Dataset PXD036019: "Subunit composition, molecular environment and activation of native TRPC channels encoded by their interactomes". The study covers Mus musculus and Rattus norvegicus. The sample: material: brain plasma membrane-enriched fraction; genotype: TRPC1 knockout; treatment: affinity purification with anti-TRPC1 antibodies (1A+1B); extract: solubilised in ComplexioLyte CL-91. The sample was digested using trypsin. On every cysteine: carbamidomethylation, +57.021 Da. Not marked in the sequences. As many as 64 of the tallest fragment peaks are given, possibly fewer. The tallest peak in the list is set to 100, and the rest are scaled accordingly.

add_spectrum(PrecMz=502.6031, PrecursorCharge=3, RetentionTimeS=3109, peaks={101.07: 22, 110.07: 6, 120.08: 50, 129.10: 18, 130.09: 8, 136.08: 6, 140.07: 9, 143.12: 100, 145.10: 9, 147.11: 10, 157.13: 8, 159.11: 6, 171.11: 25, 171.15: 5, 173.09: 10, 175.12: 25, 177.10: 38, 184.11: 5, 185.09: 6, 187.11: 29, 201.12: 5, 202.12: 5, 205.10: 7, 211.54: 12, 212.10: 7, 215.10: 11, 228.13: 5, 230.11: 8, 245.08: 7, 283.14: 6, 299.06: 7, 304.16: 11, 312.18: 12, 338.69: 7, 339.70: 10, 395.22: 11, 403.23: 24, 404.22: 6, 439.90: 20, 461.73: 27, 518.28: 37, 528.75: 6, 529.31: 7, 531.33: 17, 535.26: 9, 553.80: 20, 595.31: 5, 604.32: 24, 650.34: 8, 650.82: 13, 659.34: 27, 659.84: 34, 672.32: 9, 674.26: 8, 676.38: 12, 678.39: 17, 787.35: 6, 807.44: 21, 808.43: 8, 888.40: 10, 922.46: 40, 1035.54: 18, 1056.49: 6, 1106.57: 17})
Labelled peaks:
mz,ion
175.12,y_1 +R
304.16,y_2 +E
403.23,y_3 +V
202.12,y_3++
531.33,y_4 +K
678.39,y_5 +F
339.70,y_5++
807.44,y_6 +E
404.22,y_6++
922.46,y_7 +D
461.73,y_7++
1035.54,y_8 +L
518.28,y_8++
1106.57,y_9 +A
553.80,y_9++
604.32,y_10++ +T
171.11,b_2 +AV
395.22,y_6-H2O++
595.31,y_10-H2O++
659.34,y_11-H2O++
659.84,y_11-NH3++
143.12,a_2
145.10,internal TA-CO
173.09,internal TA
212.10,internal QT-H2O
228.13,internal VQ
230.11,internal QT
245.08,internal DE
101.07,imm(Q)
120.08,imm(F)
808.43,y_6 iso1
Suggested sequence: AVQTALDEFKVER (confidence 99%)
PTMs: none
Calculated monoisotopic mass: 1504.7886 Da
Cleavages seen: 11 of 12
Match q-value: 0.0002
Protein: RB1-inducible coiled-coil protein 1 (Rb1cc1, Q9ESK9)
Location: 1237-1249
Organism: Mus musculus